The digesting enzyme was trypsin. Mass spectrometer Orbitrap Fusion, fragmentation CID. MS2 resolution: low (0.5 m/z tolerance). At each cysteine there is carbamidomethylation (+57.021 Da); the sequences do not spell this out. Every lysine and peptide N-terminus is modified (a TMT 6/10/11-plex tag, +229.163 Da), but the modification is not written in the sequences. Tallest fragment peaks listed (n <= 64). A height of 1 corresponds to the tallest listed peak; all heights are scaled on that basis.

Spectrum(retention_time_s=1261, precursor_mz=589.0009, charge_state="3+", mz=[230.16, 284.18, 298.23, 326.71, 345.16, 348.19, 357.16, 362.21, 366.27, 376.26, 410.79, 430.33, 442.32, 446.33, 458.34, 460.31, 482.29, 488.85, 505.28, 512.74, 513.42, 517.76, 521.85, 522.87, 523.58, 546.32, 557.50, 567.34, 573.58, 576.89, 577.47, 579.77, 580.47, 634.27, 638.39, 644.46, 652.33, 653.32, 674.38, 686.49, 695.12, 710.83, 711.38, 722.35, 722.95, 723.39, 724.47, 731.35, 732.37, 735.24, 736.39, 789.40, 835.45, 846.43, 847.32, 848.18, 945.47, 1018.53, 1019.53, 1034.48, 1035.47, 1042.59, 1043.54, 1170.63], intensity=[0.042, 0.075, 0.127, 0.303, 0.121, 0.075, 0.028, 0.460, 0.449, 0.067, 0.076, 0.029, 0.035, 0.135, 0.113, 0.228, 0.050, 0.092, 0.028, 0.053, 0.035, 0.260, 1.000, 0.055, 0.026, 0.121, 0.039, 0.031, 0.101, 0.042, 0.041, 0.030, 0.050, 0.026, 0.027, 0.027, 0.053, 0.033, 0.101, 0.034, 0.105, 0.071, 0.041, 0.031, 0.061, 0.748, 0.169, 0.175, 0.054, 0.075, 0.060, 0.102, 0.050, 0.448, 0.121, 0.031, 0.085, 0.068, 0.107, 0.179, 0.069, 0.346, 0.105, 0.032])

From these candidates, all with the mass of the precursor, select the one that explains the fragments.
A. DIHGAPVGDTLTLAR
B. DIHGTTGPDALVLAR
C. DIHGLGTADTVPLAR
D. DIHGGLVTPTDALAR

Answer: A
b and y ion matches: 23 for A, 8 for B, 8 for C and 9 for D.

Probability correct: 0.99
Fragment assignments: 460.31 y4; 674.38 y6; 789.40 y7; 846.43 y8; 945.47 y9; 1042.59 y10; 521.85 y10^2; 557.50 y11^2; 1170.63 y12; 710.83 y14^2; 345.16 b1; 458.34 b2; 298.23 b3^2; 652.33 b4; 326.71 b4^2; 723.39 b5; 362.21 b5^2; 410.79 b6^2; 488.85 b8^2; 546.32 b9^2; 442.32 y4-H2O; 634.27 b4-H2O; 695.12 b12-H2O^2; 430.33 a2; 567.34 a3; 724.47 b5 13C; 847.32 y8 13C; 1043.54 y10 13C